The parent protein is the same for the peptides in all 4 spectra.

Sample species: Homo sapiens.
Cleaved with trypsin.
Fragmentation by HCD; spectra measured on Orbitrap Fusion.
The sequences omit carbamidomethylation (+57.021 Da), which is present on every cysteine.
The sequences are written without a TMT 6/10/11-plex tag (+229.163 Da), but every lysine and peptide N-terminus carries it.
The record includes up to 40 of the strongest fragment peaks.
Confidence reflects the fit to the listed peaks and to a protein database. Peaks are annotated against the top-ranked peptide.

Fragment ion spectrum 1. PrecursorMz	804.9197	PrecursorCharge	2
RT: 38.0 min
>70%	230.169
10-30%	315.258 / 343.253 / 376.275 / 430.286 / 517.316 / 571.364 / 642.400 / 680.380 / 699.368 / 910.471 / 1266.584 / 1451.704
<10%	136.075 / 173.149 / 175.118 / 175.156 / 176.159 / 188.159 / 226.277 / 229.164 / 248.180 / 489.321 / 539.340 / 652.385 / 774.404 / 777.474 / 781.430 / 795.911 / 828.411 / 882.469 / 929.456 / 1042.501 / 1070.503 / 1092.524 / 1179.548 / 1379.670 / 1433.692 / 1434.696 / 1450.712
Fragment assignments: 376.28 y1 +K; 539.34 y2 +Y; 699.37 y3 +C; 828.41 y4 +E; 929.46 y5 +T; 1092.52 y6 +Y; 1179.55 y7 +S; 1266.58 y8 +S; 343.25 b1 +L; 430.29 b2 +S; 517.32 b3 +S; 680.38 b4 +Y; 781.43 b5 +T; 910.47 b6 +E; 1070.50 b7 +C; 315.26 a1; 489.32 a3; 652.39 a4; 1042.50 a7; 795.91 p-H2O++; 136.08 immonium Y; 230.17 tag ion
Shortlist:
#1 LSSYTECYK (high)

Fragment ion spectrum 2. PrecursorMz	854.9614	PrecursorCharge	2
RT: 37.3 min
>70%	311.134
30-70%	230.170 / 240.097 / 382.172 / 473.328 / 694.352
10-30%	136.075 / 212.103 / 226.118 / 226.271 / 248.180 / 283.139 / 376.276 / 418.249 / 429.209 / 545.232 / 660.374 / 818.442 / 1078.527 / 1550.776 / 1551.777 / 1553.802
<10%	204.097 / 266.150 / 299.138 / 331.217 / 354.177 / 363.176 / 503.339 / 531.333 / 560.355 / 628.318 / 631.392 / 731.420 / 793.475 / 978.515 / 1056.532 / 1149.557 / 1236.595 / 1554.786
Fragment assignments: 376.28 y1 +K; 473.33 y2 +P; 560.36 y3 +S; 631.39 y4 +A; 978.52 y7 +SME; 331.22 b1 +T; 418.25 b2 +S; 531.33 b3 +L; 660.37 b4 +E; 731.42 b5 +A; 818.44 b6 +S; 1078.53 b8 +ME; 1149.56 b9 +A; 1236.60 b10 +S; 503.34 a3; 230.17 tag ion
Shortlist:
#1 TSLEASMEASPK (high)

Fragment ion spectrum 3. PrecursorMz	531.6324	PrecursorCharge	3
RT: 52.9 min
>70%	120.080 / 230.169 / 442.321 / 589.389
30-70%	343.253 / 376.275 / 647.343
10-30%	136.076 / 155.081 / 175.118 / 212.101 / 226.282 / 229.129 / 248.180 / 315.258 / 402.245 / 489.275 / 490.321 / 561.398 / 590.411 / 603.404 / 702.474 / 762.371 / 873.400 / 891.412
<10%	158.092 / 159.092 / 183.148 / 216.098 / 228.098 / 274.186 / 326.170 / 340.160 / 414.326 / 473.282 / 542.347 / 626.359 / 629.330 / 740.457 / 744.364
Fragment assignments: 175.12 y1 +R; 274.19 y2 +V; 402.25 y3 +Q; 489.28 y4 +S; 647.34 y6 +GT; 762.37 y7 +D; 891.41 y8 +E; 343.25 b1 +L; 442.32 b2 +V; 589.39 b3 +F; 702.47 b4 +L; 158.09 y1-NH3; 629.33 y6-H2O; 744.36 y7-H2O; 873.40 y8-H2O; 315.26 a1; 414.33 a2; 561.40 a3; 216.10 int(SQ); 120.08 immonium F; 230.17 tag ion
Shortlist:
#1 LVFLEDGTSQVR (high)

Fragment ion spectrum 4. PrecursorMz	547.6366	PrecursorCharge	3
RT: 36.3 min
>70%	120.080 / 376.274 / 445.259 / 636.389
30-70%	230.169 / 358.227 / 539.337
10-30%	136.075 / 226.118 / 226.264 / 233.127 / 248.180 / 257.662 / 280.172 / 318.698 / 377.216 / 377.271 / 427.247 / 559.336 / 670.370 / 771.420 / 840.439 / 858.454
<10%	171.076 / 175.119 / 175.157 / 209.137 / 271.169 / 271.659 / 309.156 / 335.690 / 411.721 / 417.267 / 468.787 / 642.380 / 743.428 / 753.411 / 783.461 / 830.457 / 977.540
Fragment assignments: 376.27 y1 +K; 539.34 y2 +Y; 636.39 y3 +P; 318.70 y3++; 783.46 y4 +F; 358.23 b1 +Q; 445.26 b2 +S; 670.37 b4 +PQ; 771.42 b5 +T; 858.45 b6 +S; 427.25 b2-H2O; 753.41 b5-H2O; 840.44 b6-H2O; 417.27 a2; 642.38 a4; 743.43 a5; 830.46 a6; 226.12 int(PQ); 120.08 immonium F; 136.08 immonium Y; 230.17 tag ion
Shortlist:
#1 QSPQTSFPYK (high)

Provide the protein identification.
MAP7 domain-containing protein 3 (MAP7D3, Q8IWC1).

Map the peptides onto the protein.
TSLEASMEASPK (452-463), LSSYTECYK (488-496), QSPQTSFPYK (532-541), LVFLEDGTSQVR (788-799).

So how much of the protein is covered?
In residues: 43 of 876, or 5%.